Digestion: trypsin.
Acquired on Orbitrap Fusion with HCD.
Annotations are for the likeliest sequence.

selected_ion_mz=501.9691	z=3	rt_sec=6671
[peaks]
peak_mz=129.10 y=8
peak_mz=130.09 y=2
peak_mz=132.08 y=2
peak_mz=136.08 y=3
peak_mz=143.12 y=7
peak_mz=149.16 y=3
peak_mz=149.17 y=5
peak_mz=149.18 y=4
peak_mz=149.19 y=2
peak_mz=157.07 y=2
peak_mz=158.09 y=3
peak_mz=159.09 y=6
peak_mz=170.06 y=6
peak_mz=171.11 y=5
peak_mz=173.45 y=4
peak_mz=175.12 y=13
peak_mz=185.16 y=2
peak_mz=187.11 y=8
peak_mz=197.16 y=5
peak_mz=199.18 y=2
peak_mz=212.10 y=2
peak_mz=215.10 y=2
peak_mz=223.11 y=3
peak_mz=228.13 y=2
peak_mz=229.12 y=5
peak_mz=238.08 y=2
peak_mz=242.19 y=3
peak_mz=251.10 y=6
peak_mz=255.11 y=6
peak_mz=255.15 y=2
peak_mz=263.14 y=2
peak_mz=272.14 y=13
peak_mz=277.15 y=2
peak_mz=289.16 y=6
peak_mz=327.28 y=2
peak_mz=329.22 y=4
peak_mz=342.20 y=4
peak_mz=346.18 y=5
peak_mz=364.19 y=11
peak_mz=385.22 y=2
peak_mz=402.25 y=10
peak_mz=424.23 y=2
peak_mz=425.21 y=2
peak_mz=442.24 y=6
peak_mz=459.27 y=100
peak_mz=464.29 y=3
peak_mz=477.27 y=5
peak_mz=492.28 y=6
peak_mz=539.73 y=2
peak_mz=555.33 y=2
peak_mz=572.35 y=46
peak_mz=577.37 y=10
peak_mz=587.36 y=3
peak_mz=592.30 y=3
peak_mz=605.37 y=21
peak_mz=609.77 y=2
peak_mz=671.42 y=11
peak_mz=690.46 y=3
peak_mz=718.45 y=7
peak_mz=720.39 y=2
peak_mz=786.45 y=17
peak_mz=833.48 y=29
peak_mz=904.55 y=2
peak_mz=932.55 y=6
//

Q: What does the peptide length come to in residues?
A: 13 residues.

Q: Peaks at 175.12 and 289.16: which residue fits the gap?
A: Between the peaks lies a gap of 114.04, matching asparagine (N), for which the residue mass is 114.04.

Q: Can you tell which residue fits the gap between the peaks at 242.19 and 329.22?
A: That is a gap of 87.03, so it matches serine (S) (residue mass 87.03).

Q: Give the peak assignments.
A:
| m/z | ion |
|---|---|
| 175.12 | y1 |
| 289.16 | y2 |
| 402.25 | y3 |
| 459.27 | y4 |
| 572.35 | y5 |
| 671.42 | y6 |
| 786.45 | y7 |
| 242.19 | b2 |
| 329.22 | b3 |
| 492.28 | b4 |
| 605.37 | b5 |
| 718.45 | b6 |
| 833.48 | b7 |
| 932.55 | b8 |
| 158.09 | y1-NH3 |
| 272.14 | y2-NH3 |
| 385.22 | y3-NH3 |
| 442.24 | y4-NH3 |
| 555.33 | y5-NH3 |
| 587.36 | b5-H2O |
| 464.29 | a4 |
| 577.37 | a5 |
| 690.46 | a6 |
| 904.55 | a8 |
| 143.12 | internal LG-CO |
| 171.11 | internal LG |
| 187.11 | internal DV-CO |
| 215.10 | internal DV |
| 223.11 | internal SY-CO |
| 228.13 | internal LN |
| 229.12 | internal ID |
| 251.10 | internal SY |
| 277.15 | internal YL |
| 342.20 | internal LID |
| 346.18 | internal LSY-H2O |
| 364.19 | internal LSY |
| 477.27 | internal LSYL |
| 136.08 | immonium Y |

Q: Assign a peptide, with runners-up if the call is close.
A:
  KLSYLIDVLGLNR [99%]

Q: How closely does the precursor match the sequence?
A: That is an error of +2.3 ppm, since the calculated m/z is 501.9680.

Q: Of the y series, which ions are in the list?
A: y1, y2, y3, y4, y5, y6 and y7.

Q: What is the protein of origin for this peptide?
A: Peptidase S8/S53 domain-containing protein (HMPREF0397_1983, D5RFJ8), residues 490 to 502.